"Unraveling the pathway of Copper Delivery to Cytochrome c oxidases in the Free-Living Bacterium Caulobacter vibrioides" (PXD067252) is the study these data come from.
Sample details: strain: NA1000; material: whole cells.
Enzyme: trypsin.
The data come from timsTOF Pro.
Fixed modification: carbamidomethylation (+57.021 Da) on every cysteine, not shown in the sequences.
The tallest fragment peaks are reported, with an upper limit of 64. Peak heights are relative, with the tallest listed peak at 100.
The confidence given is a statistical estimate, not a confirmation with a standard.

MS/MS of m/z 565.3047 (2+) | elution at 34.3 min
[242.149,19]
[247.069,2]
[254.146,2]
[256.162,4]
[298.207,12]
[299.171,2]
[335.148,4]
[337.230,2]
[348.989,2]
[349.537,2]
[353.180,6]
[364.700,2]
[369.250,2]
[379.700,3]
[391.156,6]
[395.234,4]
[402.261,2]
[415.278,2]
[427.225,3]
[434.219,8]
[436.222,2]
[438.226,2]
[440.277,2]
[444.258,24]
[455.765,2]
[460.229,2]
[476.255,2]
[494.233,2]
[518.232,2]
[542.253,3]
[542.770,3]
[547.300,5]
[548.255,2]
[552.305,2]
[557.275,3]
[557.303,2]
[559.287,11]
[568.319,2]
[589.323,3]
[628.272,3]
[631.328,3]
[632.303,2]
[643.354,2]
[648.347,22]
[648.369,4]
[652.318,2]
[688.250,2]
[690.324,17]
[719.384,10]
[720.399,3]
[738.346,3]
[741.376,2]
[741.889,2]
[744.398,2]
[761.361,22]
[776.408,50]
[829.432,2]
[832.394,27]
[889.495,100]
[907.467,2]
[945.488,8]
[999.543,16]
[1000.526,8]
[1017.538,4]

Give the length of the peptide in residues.
The peptide is 11 residues long.

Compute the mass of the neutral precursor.
Taking the proton mass 1.00728 off the m/z and then multiplying by 2 gives 1128.595 Da.

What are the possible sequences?
LALAAMDPTAR - 99%

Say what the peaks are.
{"444.258": "y4", "559.287": "y5", "690.324": "y6", "761.361": "y7", "832.394": "y8", "945.488": "y9", "298.207": "b3", "369.250": "b4", "427.225": "y4-NH3", "542.253": "y5-NH3"}
Further peaks fit a co-eluting peptide: IQLGATLVCR (2+), giving b2 242.149, y2 335.148, y3 434.219, y4 547.300, y5 648.347, y6 719.384, y7 776.408, y8 889.495